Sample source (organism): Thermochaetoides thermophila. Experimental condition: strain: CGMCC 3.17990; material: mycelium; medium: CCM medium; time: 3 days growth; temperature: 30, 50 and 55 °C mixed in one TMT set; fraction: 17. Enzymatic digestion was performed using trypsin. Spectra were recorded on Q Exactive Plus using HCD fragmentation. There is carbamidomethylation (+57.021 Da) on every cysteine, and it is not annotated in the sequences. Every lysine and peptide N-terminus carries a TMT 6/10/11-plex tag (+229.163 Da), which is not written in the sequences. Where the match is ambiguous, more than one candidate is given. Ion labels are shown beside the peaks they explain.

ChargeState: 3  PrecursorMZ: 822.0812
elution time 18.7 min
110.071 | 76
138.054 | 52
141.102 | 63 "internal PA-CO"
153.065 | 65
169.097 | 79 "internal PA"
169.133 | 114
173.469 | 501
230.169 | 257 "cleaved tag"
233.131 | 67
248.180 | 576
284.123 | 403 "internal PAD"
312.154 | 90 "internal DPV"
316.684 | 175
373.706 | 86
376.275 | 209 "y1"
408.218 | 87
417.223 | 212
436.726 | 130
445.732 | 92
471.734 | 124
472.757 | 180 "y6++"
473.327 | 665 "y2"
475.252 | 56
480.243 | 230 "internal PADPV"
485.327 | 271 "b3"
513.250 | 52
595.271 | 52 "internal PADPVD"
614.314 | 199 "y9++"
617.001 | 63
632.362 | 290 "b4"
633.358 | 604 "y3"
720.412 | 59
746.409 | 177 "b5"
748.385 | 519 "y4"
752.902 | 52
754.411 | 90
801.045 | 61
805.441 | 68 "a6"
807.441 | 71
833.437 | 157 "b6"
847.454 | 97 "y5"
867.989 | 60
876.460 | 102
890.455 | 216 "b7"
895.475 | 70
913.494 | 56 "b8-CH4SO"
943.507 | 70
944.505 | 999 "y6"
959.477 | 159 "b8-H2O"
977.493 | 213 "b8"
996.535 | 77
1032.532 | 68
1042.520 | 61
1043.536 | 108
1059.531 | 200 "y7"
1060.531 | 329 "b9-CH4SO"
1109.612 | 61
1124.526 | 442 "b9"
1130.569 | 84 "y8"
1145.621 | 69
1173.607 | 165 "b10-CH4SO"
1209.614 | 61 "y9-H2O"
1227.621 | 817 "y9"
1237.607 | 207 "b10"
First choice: AAIM(ox)NSGSM(ox)IPADPVDCPK - 0.99
Modified residues: oxidation on M4 and oxidation on M9
Intensity explained: 70%
Source protein: Carboxylic ester hydrolase (CTHT_0020750, G0S3E7)
Position in protein: 266-284
Protein's organism: Chaetomium thermophilum
Neutral mass: 2463.222 Da
Order not shown by the fragments: A1-I3